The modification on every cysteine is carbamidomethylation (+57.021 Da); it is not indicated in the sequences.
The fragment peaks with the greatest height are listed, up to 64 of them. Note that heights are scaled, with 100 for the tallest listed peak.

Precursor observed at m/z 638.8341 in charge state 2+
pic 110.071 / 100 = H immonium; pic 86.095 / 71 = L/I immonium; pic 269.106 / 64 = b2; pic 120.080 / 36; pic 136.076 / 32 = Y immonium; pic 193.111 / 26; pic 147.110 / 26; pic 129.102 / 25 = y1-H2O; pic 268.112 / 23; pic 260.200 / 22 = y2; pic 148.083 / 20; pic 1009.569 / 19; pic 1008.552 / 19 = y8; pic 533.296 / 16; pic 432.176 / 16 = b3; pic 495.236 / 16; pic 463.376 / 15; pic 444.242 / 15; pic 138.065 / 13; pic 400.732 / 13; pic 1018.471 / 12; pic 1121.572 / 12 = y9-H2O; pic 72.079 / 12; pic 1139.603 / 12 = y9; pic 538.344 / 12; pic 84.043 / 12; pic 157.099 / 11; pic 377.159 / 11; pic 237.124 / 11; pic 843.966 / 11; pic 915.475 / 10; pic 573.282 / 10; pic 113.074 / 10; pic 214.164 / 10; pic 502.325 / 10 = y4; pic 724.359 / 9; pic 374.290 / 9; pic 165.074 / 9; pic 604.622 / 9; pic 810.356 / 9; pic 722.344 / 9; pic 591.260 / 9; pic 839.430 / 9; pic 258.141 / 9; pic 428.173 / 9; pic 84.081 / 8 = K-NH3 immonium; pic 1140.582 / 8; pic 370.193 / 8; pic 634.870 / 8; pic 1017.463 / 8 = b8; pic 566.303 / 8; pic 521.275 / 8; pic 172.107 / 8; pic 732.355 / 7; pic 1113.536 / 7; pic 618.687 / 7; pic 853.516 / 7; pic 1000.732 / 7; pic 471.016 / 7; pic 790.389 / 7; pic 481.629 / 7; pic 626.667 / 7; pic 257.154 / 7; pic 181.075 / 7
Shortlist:
- HMYLTEEILK | 99%
Calculated monoisotopic mass: 1275.6533 Da | Explained intensity: 40% | Order taken from the database: L4-E6, E7-I8, L9-K10

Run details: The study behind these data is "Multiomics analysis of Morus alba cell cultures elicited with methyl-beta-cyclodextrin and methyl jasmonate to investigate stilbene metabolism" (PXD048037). Sample from Morus alba. Sample conditions: material: suspension culture cells; extract: total protein, phenol extraction, tryptic digest. Proteolysis: trypsin. Acquisition details: instrument 6550 iFunnel Q-TOF LC/MS, fragmentation CID.